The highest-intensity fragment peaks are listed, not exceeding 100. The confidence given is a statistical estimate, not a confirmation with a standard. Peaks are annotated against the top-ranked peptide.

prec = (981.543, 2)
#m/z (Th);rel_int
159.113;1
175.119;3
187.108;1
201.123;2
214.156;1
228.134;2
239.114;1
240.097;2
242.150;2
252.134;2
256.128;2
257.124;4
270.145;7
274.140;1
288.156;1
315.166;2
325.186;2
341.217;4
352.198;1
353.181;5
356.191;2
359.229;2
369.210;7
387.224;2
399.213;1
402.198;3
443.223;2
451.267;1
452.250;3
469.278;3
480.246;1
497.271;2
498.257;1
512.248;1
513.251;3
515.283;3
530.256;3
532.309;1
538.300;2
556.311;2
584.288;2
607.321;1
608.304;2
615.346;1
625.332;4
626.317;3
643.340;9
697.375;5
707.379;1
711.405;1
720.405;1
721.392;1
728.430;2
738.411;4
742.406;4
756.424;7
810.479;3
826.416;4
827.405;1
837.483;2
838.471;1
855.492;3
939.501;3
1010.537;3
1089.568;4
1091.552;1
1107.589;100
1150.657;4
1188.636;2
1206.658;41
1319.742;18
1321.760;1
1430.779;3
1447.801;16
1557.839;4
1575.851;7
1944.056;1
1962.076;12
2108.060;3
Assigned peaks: 159.113 [internal-SV-CO], 175.119 [y1], 187.108 [internal-SV], 201.123 [b2], 214.156 [internal-QI-CO], 228.134 [internal-VQ], 242.150 [internal-QI], 256.128 [internal-SSV-H2O], 257.124 [internal-QQ], 270.145 [b3-H2O], 274.140 [internal-SSV], 288.156 [b3], 315.166 [internal-SVQ], 341.217 [internal-QIV], 356.191 [internal-VQQ], 359.229 [a4], 369.210 [b4-H2O], 387.224 [b4], 399.213 [y3], 402.198 [internal-SSVQ], 443.223 [internal-SVQQ], 469.278 [internal-VQQI], 497.271 [b5-H2O], 498.257 [b5-NH3], 513.251 [y4], 515.283 [b5], 584.288 [y5], 615.346 [a6], 625.332 [b6-H2O], 626.317 [b6-NH3], 643.340 [b6], 697.375 [y6], 728.430 [a7], 738.411 [b7-H2O], 756.424 [b7], 826.416 [y7], 837.483 [b8-H2O], 838.471 [b8-NH3], 855.492 [b8], 939.501 [y8], 1010.537 [y9], 1107.589 [y10], 1206.658 [y11], 1319.742 [y12], 1430.779 [y13-NH3], 1447.801 [y13], 1557.839 [y14-H2O], 1575.851 [y14], 1962.076 [parent]
Proposed sequence: ISSVQQIVPALELANSHR
Confidence: 0.99
Mods: none | Bonds covered: 15 of 17 | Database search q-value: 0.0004 | Taxon: Nematostella vectensis | Neutral mass: 1961.071 Da | Residues the ladder does not order: I1-S2, S16-H17

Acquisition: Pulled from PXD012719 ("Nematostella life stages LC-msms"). organism=Nematostella vectensis. Cleavage enzyme: trypsin. The instrument in this experiment was Q Exactive. Peaks come from MaxQuant's processed lists, in which most multiply charged fragments are given as 1+.